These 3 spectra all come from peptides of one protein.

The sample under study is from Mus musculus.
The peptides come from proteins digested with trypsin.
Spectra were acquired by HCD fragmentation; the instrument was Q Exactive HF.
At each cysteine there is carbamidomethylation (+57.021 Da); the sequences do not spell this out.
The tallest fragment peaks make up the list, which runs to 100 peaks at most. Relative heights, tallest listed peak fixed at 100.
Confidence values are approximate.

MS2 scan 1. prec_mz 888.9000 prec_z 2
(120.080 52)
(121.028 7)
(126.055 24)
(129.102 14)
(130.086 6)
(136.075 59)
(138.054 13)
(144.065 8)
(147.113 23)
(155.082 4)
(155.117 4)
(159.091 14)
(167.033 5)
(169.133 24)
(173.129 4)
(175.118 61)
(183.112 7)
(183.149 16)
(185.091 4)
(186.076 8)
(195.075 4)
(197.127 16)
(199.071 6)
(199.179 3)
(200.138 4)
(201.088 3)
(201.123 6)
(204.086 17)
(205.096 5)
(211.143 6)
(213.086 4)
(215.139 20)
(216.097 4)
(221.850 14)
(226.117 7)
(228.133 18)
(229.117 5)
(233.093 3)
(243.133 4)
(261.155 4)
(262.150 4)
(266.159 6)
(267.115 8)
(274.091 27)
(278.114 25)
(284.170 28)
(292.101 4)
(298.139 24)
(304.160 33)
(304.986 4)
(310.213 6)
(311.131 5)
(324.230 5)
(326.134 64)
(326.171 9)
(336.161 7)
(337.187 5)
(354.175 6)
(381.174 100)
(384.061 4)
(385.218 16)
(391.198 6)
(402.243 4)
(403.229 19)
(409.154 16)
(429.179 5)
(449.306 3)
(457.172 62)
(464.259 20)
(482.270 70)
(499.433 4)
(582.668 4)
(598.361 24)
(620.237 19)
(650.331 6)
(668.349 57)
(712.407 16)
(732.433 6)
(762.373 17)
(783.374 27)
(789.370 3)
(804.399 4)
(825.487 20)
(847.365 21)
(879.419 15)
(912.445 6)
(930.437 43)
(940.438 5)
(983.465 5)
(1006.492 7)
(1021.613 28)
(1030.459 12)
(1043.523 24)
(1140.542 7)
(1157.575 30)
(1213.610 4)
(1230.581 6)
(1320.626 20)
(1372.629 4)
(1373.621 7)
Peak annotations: 147.113 y1 +K; 284.170 y2 +H; 385.218 y3 +T; 482.270 y4 +P; 668.349 y5 +W; 783.374 y6 +D; 930.437 y7 +F; 1043.523 y8 +L; 1157.575 y9 +N; 1320.626 y10 +Y; 326.134 b3 +(-17.03)-QDV; 457.172 b4 +M; 620.237 b5 +Y; 847.365 b7 +NL; 129.102 y1-H2O; 130.086 y1-NH3; 266.159 y2-H2O; 464.259 y4-H2O; 650.331 y5-H2O; 912.445 y7-H2O; 1140.542 y9-NH3; 199.071 a2; 298.139 a3; 429.179 a4; 200.138 NL-CO internal; 228.133 NL internal; 278.114 YN internal; 391.198 YNL internal; 409.154 MYN internal; 120.080 imm. F; 136.075 imm. Y; 159.091 imm. W
Top candidate: (-17.03)-QDVMYNLFDWPTHK, confident, 99%

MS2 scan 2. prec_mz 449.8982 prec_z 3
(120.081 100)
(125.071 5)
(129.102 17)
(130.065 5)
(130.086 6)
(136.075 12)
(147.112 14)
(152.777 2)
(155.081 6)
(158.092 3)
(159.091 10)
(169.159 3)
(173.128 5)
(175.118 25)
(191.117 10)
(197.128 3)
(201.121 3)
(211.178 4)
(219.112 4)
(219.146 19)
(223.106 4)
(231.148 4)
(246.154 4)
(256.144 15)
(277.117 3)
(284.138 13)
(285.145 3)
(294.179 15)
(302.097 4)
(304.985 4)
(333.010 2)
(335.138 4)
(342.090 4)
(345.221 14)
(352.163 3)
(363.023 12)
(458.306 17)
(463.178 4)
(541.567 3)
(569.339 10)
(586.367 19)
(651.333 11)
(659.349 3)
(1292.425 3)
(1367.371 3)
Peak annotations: 175.118 y1 +R; 246.154 y2 +A; 345.221 y3 +V; 458.306 y4 +L; 586.367 y5 +Q; 219.112 b2 +AF; 463.178 b4 +ED; 158.092 y1-NH3; 569.339 y5-NH3; 191.117 a2; 277.117 FE internal; 302.097 DDA internal; 120.081 imm. F
Top candidate: AFEDDAIQLVAR, confident, 99%

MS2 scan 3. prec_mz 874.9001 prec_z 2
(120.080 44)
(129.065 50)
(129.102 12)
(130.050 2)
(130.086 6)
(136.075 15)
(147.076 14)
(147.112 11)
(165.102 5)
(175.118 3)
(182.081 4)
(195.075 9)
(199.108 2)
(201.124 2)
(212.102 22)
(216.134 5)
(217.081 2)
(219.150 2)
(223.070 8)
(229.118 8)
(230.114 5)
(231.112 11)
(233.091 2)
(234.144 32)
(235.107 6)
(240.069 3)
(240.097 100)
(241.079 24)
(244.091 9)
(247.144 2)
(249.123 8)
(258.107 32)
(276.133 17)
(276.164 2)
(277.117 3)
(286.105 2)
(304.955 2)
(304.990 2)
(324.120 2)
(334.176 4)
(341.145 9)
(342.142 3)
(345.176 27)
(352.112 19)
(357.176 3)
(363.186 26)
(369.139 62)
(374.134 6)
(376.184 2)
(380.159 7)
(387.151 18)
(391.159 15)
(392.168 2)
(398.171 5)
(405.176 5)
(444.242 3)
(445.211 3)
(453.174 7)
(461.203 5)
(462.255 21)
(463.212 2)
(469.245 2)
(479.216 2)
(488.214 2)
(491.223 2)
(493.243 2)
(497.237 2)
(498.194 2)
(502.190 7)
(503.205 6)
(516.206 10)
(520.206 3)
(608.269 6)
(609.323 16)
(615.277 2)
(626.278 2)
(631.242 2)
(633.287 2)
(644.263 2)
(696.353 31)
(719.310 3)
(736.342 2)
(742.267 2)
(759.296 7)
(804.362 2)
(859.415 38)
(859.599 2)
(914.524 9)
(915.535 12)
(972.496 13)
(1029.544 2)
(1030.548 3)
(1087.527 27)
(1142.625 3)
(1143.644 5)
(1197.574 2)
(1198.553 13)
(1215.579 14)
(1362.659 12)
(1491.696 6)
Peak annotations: 147.112 y1 +K; 234.144 y2 +S; 363.186 y3 +E; 462.255 y4 +V; 609.323 y5 +F; 696.353 y6 +S; 859.415 y7 +Y; 972.496 y8 +I; 1087.527 y9 +D; 1215.579 y10 +Q; 1362.659 y11 +F; 1491.696 y12 +E; 258.107 b2 +EQ; 387.151 b3 +E; 129.102 y1-H2O; 130.086 y1-NH3; 216.134 y2-H2O; 345.176 y3-H2O; 444.242 y4-H2O; 1197.574 y10-H2O; 1198.553 y10-NH3; 240.097 b2-H2O; 241.079 b2-NH3; 369.139 b3-H2O; 516.206 b4-H2O; 644.263 b5-H2O; 759.296 b6-H2O; 230.114 a2; 201.124 DI-CO internal; 217.081 ES internal; 219.150 FV-CO internal; 229.118 DI internal; 235.107 SF internal; 244.091 QD internal; 247.144 FV internal; 249.123 EF-CO internal; 276.133 FQ internal; 277.117 EF internal; 334.176 SFV internal; 357.176 QDI internal; 376.184 FVE internal; 380.159 YSF-H2O internal; 391.159 FQD internal; 398.171 YSF internal; 405.176 QEF internal; 497.237 YSFV internal; 520.206 EFQD internal; 120.080 imm. F; 136.075 imm. Y
Top candidate: EQEFQDIYSFVESK, confident, 99%

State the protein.
Origin recognition complex subunit 1 (Orc1, Q9Z1N2).

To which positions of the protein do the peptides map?
EQEFQDIYSFVESK (487-500), QDVMYNLFDWPTHK (609-622), AFEDDAIQLVAR (678-689).

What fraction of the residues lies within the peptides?
Out of 840 residues, 40; that is 5%.